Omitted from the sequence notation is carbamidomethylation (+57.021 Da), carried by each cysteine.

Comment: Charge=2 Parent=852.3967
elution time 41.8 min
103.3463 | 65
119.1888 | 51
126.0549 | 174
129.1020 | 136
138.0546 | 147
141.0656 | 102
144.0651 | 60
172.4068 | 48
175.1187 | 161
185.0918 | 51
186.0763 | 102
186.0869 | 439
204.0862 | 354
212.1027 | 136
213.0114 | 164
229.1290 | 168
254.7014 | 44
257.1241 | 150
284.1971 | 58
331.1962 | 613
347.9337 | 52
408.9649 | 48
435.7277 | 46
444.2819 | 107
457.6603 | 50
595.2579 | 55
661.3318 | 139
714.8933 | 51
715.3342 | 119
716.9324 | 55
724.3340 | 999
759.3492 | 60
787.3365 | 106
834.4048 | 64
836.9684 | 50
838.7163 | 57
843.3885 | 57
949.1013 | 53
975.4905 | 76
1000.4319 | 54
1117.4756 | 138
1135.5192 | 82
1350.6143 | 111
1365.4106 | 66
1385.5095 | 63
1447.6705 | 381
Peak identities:
331.20  y3
444.28  y4
661.33  y6
975.49  y9
1135.52  y10
1350.61  y13
1447.67  y14
724.33  y14^2
186.09  b3
257.12  b4
129.10  y1-18
715.33  y14-18^2
229.13  a4
843.39  precursor-18^2
185.09  int PS
212.10  int PGG
Best candidate: GGAAPGGTCTNVGCIPSK, strong
Modifications: only the fixed ones | Theoretical neutral mass: 1702.7767 Da | Mass error: +1.3 ppm | Intensity explained: 59% | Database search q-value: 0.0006 | Residues whose order the peaks leave open: G1-A3, G6-T8, T10-V12, G13-C14, P16-K18

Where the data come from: Proteins were cut into peptides with trypsin. MS used: Q Exactive HF.